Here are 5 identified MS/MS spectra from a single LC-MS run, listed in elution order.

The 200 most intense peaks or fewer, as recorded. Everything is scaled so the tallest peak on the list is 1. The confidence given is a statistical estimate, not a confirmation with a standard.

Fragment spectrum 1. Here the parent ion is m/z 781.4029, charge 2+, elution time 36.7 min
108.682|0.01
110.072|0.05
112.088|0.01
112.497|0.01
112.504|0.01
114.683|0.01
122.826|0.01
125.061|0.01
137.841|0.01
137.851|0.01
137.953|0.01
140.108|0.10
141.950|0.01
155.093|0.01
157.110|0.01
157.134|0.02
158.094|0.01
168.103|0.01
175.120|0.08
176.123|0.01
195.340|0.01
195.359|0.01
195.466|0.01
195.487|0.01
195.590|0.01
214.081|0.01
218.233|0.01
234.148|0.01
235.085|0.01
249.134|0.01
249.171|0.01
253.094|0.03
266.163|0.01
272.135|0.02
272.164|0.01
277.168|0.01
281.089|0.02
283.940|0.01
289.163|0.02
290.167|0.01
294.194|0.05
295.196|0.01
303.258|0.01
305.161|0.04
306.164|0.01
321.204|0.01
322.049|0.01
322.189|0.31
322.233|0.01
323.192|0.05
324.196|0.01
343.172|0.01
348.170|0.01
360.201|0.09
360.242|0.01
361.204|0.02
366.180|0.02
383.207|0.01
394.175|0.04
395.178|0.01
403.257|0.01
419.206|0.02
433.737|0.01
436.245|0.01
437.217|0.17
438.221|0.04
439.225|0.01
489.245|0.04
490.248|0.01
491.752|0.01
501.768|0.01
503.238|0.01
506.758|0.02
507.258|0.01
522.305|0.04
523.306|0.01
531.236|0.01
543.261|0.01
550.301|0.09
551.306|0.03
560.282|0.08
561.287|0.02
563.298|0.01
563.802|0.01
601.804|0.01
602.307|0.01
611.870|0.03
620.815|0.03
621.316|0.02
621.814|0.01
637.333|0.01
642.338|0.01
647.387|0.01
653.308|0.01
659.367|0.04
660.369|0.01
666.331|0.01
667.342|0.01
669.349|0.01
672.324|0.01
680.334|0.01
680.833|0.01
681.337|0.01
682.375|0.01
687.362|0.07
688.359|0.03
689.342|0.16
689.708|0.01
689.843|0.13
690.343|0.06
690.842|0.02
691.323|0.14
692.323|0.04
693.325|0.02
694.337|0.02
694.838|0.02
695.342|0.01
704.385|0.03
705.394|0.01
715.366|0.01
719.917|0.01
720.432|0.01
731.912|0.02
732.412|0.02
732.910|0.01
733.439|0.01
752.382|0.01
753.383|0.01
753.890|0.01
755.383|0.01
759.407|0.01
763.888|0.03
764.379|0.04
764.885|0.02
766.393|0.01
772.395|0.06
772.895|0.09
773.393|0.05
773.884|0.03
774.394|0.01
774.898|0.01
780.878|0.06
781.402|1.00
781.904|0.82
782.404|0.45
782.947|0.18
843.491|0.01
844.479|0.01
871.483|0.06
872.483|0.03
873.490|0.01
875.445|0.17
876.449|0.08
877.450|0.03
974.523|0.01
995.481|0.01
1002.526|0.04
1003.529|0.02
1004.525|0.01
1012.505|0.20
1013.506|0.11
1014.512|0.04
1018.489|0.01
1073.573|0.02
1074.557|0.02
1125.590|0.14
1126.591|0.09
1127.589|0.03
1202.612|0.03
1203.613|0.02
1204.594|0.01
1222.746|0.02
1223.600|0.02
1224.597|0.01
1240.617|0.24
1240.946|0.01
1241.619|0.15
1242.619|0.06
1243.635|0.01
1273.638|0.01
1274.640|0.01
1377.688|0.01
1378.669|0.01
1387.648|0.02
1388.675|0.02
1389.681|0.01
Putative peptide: K[Propionyl]HDLHK[Propionyl]MAEANR, 0.85; another sequence or form, 0.15
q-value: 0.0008
From protein: Small ribosomal subunit protein uS7m (MRPS7, Q9Y2R9)
Annotated peaks:
m/z 110.072: imm. H
m/z 112.088: imm. R-NH3
m/z 157.110: y1-H2O+
m/z 157.134: a1+
m/z 158.094: y1-NH3+
m/z 175.120: y1+
m/z 176.123: y1+ iso1
m/z 253.094: internal-HD
m/z 272.135: y2-NH3+
m/z 289.163: y2+
m/z 290.167: y2+ iso1
m/z 294.194: a2+
m/z 295.196: a2+ iso1
m/z 305.161: b2-NH3+
m/z 306.164: b2-NH3+ iso1
m/z 322.189: b2+
m/z 323.192: b2+ iso1
m/z 324.196: b2+ iso2
m/z 343.172: y3-NH3+
m/z 360.201: y3+
m/z 361.204: y3+ iso1
m/z 366.180: internal-HDL
m/z 419.206: b3-H2O+
m/z 436.245: b6++
m/z 437.217: b3+
m/z 438.221: b3+ iso1
m/z 439.225: b3+ iso2
m/z 489.245: y4+
m/z 490.248: y4+ iso1
m/z 501.768: b7++
m/z 503.238: internal-HDLH
m/z 506.758: y8++
m/z 507.258: y8++ iso1
m/z 522.305: a4+
m/z 523.306: a4+ iso1
m/z 550.301: b4+
m/z 551.306: b4+ iso1
m/z 560.282: y5+
m/z 561.287: y5+ iso1
m/z 563.298: y9++
m/z 563.802: y9++ iso1
m/z 601.804: b9++
m/z 602.307: b9++ iso1
m/z 620.815: y10++
m/z 621.316: y10++ iso1
m/z 621.814: y10++ iso2
m/z 659.367: a5+
m/z 660.369: a5+ iso1
m/z 669.349: b5-H2O+
m/z 680.334: y11-H2O++
m/z 680.833: y11-H2O++ iso1
m/z 681.337: y11-H2O++ iso2
m/z 687.362: b5+
m/z 688.359: b5+ iso1
m/z 689.342: y11++
m/z 689.843: y11++ iso1
m/z 690.343: y11++ iso2
m/z 690.842: y11++ iso3
m/z 691.323: y6+
m/z 692.323: y6+ iso1
m/z 693.325: y6+ iso2
m/z 772.395: precursor-H2O++
m/z 772.895: precursor-NH3++
m/z 773.393: precursor-NH3++ iso1
m/z 781.402: precursor++
m/z 781.904: precursor++ iso1
m/z 782.404: precursor++ iso2
m/z 843.491: a6+
m/z 871.483: b6+
m/z 872.483: b6+ iso1
m/z 873.490: b6+ iso2
m/z 875.445: y7+
m/z 876.449: y7+ iso1
m/z 877.450: y7+ iso2
m/z 974.523: a7+
m/z 995.481: y8-NH3+
m/z 1002.526: b7+
m/z 1003.529: b7+ iso1
m/z 1004.525: b7+ iso2
m/z 1012.505: y8+
m/z 1013.506: y8+ iso1
m/z 1014.512: y8+ iso2
m/z 1125.590: y9+
m/z 1126.591: y9+ iso1
m/z 1127.589: y9+ iso2
m/z 1202.612: b9+
m/z 1203.613: b9+ iso1
m/z 1223.600: y10-NH3+
m/z 1224.597: y10-NH3+ iso1
m/z 1240.617: y10+
m/z 1241.619: y10+ iso1
m/z 1242.619: y10+ iso2
m/z 1273.638: b10+
m/z 1274.640: b10+ iso1
m/z 1377.688: y11+

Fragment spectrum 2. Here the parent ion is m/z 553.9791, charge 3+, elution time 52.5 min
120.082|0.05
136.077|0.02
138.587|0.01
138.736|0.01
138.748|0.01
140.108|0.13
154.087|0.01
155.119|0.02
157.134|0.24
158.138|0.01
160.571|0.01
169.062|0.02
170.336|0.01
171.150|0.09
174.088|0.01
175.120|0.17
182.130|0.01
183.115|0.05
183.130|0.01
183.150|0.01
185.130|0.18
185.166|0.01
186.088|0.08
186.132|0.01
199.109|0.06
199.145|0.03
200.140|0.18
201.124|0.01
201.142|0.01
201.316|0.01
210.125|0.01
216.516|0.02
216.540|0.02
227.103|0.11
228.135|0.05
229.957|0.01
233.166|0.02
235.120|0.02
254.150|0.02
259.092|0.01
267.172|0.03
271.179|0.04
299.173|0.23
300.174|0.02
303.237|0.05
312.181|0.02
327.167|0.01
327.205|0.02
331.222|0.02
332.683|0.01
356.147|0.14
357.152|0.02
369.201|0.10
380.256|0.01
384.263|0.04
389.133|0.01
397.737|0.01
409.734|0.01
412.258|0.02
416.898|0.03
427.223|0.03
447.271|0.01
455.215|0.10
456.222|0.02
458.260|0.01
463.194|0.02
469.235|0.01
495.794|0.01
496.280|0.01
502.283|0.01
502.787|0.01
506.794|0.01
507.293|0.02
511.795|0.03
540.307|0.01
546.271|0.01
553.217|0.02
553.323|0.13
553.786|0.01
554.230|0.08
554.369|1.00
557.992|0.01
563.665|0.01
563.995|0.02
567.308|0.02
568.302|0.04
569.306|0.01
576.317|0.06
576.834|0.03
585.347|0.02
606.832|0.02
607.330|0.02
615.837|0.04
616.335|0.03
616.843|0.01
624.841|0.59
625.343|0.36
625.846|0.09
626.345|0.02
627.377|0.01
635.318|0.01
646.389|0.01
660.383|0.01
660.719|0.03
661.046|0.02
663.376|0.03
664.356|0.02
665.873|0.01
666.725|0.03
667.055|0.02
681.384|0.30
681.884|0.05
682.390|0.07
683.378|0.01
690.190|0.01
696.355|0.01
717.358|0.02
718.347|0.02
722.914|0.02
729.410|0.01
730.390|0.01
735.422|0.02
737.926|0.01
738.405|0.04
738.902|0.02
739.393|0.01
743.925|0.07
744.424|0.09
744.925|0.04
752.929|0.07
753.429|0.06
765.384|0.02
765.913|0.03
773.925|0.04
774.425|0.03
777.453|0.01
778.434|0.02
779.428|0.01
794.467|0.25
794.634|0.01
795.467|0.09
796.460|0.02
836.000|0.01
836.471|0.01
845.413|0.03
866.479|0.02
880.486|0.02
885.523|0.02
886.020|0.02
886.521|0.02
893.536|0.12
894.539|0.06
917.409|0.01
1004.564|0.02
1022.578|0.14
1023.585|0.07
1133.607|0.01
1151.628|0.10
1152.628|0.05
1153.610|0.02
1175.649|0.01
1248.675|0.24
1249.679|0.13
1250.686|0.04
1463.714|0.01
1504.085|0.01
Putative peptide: LANLPEEVIQK[Propionyl]GHR, 0.90
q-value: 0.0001
From protein: DNA mismatch repair protein Msh6 (MSH6, P52701)
Annotated peaks:
m/z 157.134: a2+
m/z 158.138: a2+ iso1
m/z 175.120: y1+
m/z 185.130: b2+
m/z 186.088: internal-AN
m/z 186.132: b2+ iso1
m/z 199.109: internal-PE-CO
m/z 200.140: internal-NL-CO
m/z 201.142: internal-NL-CO iso1
m/z 227.103: internal-PE
m/z 228.135: internal-NL
m/z 259.092: internal-EE
m/z 271.179: a3+
m/z 299.173: b3+
m/z 300.174: b3+ iso1
m/z 312.181: y2+
m/z 332.683: y5-NH3++
m/z 356.147: internal-PEE
m/z 357.152: internal-PEE iso1
m/z 369.201: y3+
m/z 384.263: a4+
m/z 397.737: y6++
m/z 412.258: b4+
m/z 447.271: y7++
m/z 455.215: internal-PEEV
m/z 456.222: internal-PEEV iso1
m/z 469.235: internal-LPEE
m/z 502.787: y8-H2O++
m/z 511.795: y8++
m/z 567.308: y9-H2O++
m/z 568.302: internal-PEEVI
m/z 569.306: internal-PEEVI iso1
m/z 576.317: y9++
m/z 615.837: y10-H2O++
m/z 616.335: y10-H2O++ iso1
m/z 624.841: y10++
m/z 625.343: y10++ iso1
m/z 625.846: y10++ iso2
m/z 626.345: y10++ iso3
m/z 664.356: y5-NH3+
m/z 665.873: b12-H2O++
m/z 681.384: y5+
m/z 682.390: y5+ iso1
m/z 696.355: internal-PEEVIQ
m/z 738.405: y12++
m/z 738.902: y12++ iso1
m/z 773.925: y13++
m/z 774.425: y13++ iso1
m/z 794.467: y6+
m/z 795.467: y6+ iso1
m/z 893.536: y7+
m/z 894.539: y7+ iso1
m/z 1004.564: y8-H2O+
m/z 1022.578: y8+
m/z 1023.585: y8+ iso1
m/z 1133.607: y9-H2O+
m/z 1151.628: y9+
m/z 1152.628: y9+ iso1
m/z 1248.675: y10+
m/z 1249.679: y10+ iso1
m/z 1250.686: y10+ iso2

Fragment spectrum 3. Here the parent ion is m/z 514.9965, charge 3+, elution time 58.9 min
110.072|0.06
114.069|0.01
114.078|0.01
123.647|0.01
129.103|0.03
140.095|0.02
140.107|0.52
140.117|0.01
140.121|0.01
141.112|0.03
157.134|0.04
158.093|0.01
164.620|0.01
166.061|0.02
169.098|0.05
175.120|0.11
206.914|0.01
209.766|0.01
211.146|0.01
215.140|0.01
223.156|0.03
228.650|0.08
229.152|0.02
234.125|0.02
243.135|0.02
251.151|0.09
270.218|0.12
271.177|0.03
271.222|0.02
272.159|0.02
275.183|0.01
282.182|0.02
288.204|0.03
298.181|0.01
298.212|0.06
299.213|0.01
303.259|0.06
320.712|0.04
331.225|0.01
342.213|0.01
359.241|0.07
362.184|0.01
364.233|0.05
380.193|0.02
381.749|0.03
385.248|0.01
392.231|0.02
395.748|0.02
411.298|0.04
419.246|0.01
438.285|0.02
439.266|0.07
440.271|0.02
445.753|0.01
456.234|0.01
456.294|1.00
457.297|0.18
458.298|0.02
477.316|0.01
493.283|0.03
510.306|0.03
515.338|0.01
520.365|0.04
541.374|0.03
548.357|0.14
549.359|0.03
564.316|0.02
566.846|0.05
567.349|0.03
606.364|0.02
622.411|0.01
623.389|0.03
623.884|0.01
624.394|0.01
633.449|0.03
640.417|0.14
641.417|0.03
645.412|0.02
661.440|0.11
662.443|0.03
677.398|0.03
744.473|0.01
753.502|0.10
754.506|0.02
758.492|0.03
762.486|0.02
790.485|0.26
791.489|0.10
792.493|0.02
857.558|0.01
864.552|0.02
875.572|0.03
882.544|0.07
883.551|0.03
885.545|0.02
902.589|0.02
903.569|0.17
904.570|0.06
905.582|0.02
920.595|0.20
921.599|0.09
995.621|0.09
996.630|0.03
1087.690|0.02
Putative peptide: K[Propionyl]LIHLEIK[Propionyl]PAIR, 0.85; [Propionyl]-KLIHLEIK[Propionyl]PAIR, 0.05
The doubt is over which residue is modified.
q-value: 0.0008
Annotated peaks under the best match:
m/z 110.072: imm. H
m/z 157.134: a1+
m/z 158.093: y1-NH3+
m/z 169.098: internal-PA
m/z 175.120: y1+
m/z 215.140: internal-LE-CO
m/z 223.156: internal-IH-CO
m/z 228.650: y4++
m/z 229.152: y4++ iso1
m/z 243.135: internal-LE
m/z 251.151: internal-IH
m/z 270.218: a2+
m/z 271.177: y2-NH3+
m/z 271.222: a2+ iso1
m/z 282.182: internal-K[Propionyl]P
m/z 288.204: y2+
m/z 298.212: b2+
m/z 299.213: b2+ iso1
m/z 320.712: y5++
m/z 331.225: b5++
m/z 342.213: y3-NH3+
m/z 359.241: y3+
m/z 362.184: internal-HLE-H2O
m/z 364.233: internal-LIH
m/z 380.193: internal-HLE
m/z 395.748: b6++
m/z 411.298: b3+
m/z 438.285: y4-H2O+
m/z 439.266: y4-NH3+
m/z 440.271: y4-NH3+ iso1
m/z 456.294: y4+
m/z 457.297: y4+ iso1
m/z 458.298: y4+ iso2
m/z 477.316: internal-LIHL
m/z 520.365: a4+
m/z 548.357: b4+
m/z 549.359: b4+ iso1
m/z 566.846: y9++
m/z 567.349: y9++ iso1
m/z 623.389: y10++
m/z 633.449: a5+
m/z 640.417: y5+
m/z 641.417: y5+ iso1
m/z 661.440: b5+
m/z 662.443: b5+ iso1
m/z 753.502: y6+
m/z 754.506: y6+ iso1
m/z 762.486: a6+
m/z 790.485: b6+
m/z 791.489: b6+ iso1
m/z 792.493: b6+ iso2
m/z 875.572: a7+
m/z 882.544: y7+
m/z 883.551: y7+ iso1
m/z 903.569: b7+
m/z 904.570: b7+ iso1
m/z 995.621: y8+
m/z 996.630: y8+ iso1
m/z 1087.690: b8+

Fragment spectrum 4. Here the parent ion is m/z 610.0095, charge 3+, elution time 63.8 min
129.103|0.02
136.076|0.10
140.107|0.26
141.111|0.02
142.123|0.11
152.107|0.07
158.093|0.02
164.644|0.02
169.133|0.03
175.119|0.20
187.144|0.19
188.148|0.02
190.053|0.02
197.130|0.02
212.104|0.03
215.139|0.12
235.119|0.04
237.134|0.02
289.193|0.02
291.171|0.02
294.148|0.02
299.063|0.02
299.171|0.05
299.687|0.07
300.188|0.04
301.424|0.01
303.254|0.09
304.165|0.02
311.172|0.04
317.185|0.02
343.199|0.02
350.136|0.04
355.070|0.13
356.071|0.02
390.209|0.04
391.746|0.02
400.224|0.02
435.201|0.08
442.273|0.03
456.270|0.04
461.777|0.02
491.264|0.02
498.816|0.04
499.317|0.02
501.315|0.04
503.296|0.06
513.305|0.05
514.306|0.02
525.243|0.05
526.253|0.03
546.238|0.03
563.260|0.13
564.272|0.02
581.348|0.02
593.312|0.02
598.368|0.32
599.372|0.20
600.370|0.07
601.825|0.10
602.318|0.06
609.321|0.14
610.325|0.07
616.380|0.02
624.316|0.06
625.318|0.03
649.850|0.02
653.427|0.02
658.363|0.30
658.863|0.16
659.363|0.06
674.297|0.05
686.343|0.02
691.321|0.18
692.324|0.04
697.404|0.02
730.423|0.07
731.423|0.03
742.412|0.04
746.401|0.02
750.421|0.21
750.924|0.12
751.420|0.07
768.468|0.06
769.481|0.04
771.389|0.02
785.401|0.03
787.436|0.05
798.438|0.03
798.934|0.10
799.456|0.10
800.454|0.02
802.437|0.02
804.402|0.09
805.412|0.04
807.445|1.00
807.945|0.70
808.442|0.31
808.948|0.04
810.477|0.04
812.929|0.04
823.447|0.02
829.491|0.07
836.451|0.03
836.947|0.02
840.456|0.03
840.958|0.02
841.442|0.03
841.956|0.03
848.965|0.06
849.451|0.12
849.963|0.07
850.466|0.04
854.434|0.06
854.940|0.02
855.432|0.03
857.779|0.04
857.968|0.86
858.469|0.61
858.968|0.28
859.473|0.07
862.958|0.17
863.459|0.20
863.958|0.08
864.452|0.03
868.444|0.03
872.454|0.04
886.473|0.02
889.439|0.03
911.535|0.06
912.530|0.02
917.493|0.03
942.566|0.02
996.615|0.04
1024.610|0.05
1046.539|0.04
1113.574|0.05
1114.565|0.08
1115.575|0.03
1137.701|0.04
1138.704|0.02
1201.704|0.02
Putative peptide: LTNK[Propionyl]IRELLQQMER, 0.90
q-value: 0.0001
From protein: Glutathione S-transferase LANCL1 (LANCL1, O43813)
Annotated peaks:
m/z 158.093: y1-NH3+
m/z 175.119: y1+
m/z 187.144: a2+
m/z 188.148: a2+ iso1
m/z 197.130: b2-H2O+
m/z 215.139: b2+
m/z 299.171: internal-NK[Propionyl]
m/z 304.165: y2+
m/z 311.172: b3-H2O+
m/z 391.746: b6++
m/z 435.201: y3+
m/z 456.270: b7++
m/z 513.305: b4+
m/z 514.306: b4+ iso1
m/z 546.238: y4-NH3+
m/z 563.260: y4+
m/z 593.312: y9-NH3++
m/z 601.825: y9++
m/z 649.850: y10-NH3++
m/z 658.363: y10++
m/z 658.863: y10++ iso1
m/z 659.363: y10++ iso2
m/z 674.297: y5-NH3+
m/z 691.321: y5+
m/z 692.324: y5+ iso1
m/z 697.404: b11++
m/z 750.421: y11++
m/z 750.924: y11++ iso1
m/z 751.420: y11++ iso2
m/z 798.438: y12-H2O++
m/z 798.934: y12-NH3++
m/z 804.402: y6+
m/z 805.412: y6+ iso1
m/z 807.445: y12++
m/z 807.945: y12++ iso1
m/z 808.442: y12++ iso2
m/z 808.948: y12++ iso3
m/z 848.965: y13-H2O++
m/z 849.451: y13-NH3++
m/z 857.968: y13++
m/z 858.469: y13++ iso1
m/z 858.968: y13++ iso2
m/z 859.473: y13++ iso3
m/z 911.535: b7+
m/z 917.493: y7+
m/z 1024.610: b8+
m/z 1046.539: y8+
m/z 1137.701: b9+
m/z 1138.704: b9+ iso1

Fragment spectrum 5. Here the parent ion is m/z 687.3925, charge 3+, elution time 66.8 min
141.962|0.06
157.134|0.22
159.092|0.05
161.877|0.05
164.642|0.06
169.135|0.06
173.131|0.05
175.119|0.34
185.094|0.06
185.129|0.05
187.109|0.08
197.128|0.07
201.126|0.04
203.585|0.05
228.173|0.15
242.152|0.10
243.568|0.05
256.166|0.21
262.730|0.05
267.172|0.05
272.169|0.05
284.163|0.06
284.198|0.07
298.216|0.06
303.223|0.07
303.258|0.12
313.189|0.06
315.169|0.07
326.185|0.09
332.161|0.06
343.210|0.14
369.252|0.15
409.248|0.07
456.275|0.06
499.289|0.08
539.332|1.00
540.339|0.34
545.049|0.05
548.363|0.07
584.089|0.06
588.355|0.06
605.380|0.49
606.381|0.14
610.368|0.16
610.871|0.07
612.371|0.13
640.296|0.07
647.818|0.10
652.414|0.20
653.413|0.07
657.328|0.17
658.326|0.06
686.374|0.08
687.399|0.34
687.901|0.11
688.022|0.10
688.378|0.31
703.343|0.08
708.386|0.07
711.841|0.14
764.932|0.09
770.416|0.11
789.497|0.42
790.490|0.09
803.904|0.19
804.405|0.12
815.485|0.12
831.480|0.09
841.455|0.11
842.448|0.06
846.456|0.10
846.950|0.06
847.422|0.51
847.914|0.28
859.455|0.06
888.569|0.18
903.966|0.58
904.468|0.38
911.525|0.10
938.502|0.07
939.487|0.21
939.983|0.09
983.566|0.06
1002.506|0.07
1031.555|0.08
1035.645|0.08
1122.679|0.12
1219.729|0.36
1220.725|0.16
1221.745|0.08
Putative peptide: LAETQNIAPSFVK[Propionyl]GFLLR, 0.90
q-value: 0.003
From protein: ATP-dependent zinc metalloprotease YME1L1 (YME1L1, Q96TA2)
Annotated peaks:
m/z 157.134: a2+
m/z 175.119: y1+
m/z 185.129: b2+
m/z 332.161: internal-PSF
m/z 548.363: y4+
m/z 588.355: y5-NH3+
m/z 605.380: y5+
m/z 606.381: y5+ iso1
m/z 610.368: y10++
m/z 610.871: y10++ iso1
m/z 640.296: b6-NH3+
m/z 657.328: b6+
m/z 658.326: b6+ iso1
m/z 687.399: precursor+++
m/z 770.416: b7+
m/z 789.497: y6+
m/z 841.455: b8+
m/z 888.569: y7+
m/z 938.502: b9+
m/z 1035.645: y8+
m/z 1122.679: y9+
m/z 1219.729: y10+
m/z 1220.725: y10+ iso1

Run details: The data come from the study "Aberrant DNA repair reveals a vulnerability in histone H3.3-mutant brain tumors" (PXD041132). In terms of species, the sample is from Homo sapiens. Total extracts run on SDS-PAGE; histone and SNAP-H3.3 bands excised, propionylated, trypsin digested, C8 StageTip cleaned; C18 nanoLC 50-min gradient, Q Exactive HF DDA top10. Sample details: strain: U2OS; material: cells (histone gel bands from total extract). The protease here was trypsin. Data were collected with HCD fragmentation on Q Exactive HF.